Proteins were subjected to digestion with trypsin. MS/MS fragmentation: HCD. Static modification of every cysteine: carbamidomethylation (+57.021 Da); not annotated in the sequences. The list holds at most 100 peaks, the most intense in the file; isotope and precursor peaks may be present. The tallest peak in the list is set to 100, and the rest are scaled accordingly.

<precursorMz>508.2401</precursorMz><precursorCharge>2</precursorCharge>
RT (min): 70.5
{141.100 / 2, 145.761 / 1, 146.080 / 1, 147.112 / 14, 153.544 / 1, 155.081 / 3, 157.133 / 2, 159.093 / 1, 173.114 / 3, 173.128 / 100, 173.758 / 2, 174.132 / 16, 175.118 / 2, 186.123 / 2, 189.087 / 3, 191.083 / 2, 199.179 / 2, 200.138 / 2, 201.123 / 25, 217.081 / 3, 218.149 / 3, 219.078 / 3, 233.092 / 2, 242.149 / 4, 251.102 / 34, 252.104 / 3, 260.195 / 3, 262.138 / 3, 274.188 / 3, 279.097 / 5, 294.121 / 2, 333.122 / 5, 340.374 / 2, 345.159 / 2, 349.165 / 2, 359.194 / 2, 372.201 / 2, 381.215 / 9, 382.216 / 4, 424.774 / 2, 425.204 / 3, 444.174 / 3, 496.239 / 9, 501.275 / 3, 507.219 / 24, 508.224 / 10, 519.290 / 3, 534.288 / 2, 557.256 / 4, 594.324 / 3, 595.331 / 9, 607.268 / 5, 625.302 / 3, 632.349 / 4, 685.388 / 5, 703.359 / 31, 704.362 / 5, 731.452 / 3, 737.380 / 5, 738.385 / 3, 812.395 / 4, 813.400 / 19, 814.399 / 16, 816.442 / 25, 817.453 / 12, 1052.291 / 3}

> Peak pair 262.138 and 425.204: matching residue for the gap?
Subtraction gives 163.066, which matches the residue mass of tyrosine (Y) (163.063).

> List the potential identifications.
DYIQAYDK
Estimated confidence: 0.98
Other candidates: nothing close

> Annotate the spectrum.
147.112  y1
251.102  a2
252.104  a2 iso1
262.138  y2
279.097  b2
425.204  y3
496.239  y4
607.268  y5-17
737.380  y6
738.385  y6 iso1

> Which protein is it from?
Uncharacterized protein (Bd2180, Q6ML41, Bdellovibrio bacteriovorus), residues 113 to 120.

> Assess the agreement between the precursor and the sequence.
-0.2 ppm, based on a calculated m/z of 508.2402.